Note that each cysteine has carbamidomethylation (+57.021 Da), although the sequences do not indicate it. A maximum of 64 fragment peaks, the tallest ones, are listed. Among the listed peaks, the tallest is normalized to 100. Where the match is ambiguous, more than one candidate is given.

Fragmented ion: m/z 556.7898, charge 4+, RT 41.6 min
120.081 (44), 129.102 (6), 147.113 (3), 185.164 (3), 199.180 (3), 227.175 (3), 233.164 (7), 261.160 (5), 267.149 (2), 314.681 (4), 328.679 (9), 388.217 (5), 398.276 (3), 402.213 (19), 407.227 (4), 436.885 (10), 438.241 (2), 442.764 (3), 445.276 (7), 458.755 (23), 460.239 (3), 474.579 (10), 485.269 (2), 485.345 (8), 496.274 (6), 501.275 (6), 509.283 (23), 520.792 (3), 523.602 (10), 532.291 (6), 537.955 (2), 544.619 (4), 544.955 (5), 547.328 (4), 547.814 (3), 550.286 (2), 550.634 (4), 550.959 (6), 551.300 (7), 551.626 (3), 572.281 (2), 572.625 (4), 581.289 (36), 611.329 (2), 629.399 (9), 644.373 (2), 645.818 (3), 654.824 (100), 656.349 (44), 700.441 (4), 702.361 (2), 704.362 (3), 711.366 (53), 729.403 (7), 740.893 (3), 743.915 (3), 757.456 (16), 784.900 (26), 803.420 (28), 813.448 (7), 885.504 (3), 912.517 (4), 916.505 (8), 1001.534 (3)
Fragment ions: y1 +K at 147.11, y4 +PKI at 485.35, y8 at 1001.53, y8^2 at 501.28, y9^2 +C at 581.29, y10^2 +F at 654.82, y10^3 at 436.89, y11^2 +L at 711.37, y11^3 at 474.58, y12^2 +F at 784.90, y12^3 at 523.60, y13^3 +F at 572.63, b4 at 438.24, b5 +A at 509.28, b6 +F at 656.35, b6^2 at 328.68, b7 +F at 803.42, b7^2 at 402.21, b8 +L at 916.51, b8^2 at 458.76, b9^2 +F at 532.29, y1-H2O at 129.10, y9-H2O^2 at 572.28, y10-H2O^2 at 645.82, y11-H2O^2 at 702.36, int(FL-CO) at 233.16, int(FL) at 261.16, immonium F at 120.08
Candidate sequences: {"RPPSAFFLFCSEYHPKIK": "99%"}
Modified residues: only the fixed ones; Share of listed intensity explained: 76%; Cleavages seen: 9 of 17

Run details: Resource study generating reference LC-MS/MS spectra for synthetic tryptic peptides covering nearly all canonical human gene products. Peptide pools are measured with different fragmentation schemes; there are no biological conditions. Conditions of this sample: run type: standard. Fragmentation | HCD. Origin: chemical peptide synthesis.